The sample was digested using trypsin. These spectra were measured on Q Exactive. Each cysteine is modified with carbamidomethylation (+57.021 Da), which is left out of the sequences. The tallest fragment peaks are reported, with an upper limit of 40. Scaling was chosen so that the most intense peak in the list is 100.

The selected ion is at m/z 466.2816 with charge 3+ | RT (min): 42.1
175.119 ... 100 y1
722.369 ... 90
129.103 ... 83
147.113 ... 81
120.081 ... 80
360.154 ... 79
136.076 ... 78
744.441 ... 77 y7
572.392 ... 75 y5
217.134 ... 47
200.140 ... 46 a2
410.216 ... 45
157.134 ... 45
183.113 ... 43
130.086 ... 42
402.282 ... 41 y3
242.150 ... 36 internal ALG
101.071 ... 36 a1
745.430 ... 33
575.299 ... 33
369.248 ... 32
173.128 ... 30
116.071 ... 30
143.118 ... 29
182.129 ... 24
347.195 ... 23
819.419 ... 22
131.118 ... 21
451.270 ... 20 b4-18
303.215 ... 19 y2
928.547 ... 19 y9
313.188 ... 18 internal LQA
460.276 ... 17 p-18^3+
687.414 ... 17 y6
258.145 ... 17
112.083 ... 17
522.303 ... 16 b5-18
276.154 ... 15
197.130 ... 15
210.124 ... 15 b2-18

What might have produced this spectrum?
QVLQALGDGIVKR (near certain)

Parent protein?
RND family efflux transporter MFP subunit (TPE_0413, S6A7Y8, Treponema pedis), residues 76 to 88.

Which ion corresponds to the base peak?
m/z 175.119, ion y1, the last residue (R), charge 1+.